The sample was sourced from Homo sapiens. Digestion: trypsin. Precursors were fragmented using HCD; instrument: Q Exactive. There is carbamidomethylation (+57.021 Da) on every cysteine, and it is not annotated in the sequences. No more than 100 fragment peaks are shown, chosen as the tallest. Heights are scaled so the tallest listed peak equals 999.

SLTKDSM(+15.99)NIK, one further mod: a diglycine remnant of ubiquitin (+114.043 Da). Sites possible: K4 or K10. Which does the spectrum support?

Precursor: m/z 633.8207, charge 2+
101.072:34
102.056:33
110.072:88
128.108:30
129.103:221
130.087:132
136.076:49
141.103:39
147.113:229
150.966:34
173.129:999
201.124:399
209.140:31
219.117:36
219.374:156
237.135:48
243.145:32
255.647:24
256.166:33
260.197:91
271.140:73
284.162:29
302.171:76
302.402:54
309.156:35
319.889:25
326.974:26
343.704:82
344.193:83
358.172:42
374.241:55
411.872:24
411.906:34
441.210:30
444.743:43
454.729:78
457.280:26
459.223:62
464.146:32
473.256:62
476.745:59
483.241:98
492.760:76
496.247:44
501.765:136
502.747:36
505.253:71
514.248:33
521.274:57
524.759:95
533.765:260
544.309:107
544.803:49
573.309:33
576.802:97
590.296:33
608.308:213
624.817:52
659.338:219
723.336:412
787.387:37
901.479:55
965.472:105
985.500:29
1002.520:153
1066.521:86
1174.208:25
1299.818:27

The site turns out to be K4: SLTK(+114.04)DSM(+15.99)NIK. It is K4, and not K10, that fits y1 at 147.113, b5 at 659.338 and y6 at 723.336.

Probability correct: 0.99
Assignments: 147.113: y1 | 260.197: y2 | 374.241: y3 | 521.274: y4 | 608.308: y5 | 723.336: y6 | 965.472: y7 | 483.241: y7++ | 1066.521: y8 | 533.765: y8++ | 201.124: b2 | 302.171: b3 | 544.309: b4 | 659.338: b5 | 129.103: y1-H2O | 130.087: y1-NH3 | 457.280: y4-CH4SO | 901.479: y7-CH4SO | 1002.520: y8-CH4SO | 501.765: y8-CH4SO++ | 524.759: y8-H2O++ | 284.162: b3-H2O | 173.129: a2 | 624.817: precursor-H2O++ | 344.193: internal TK(+114.04) | 358.172: internal K(+114.04)D | 441.210: internal TK(+114.04)D-H2O | 459.223: internal TK(+114.04)D | 464.146: internal DSM(+15.99)N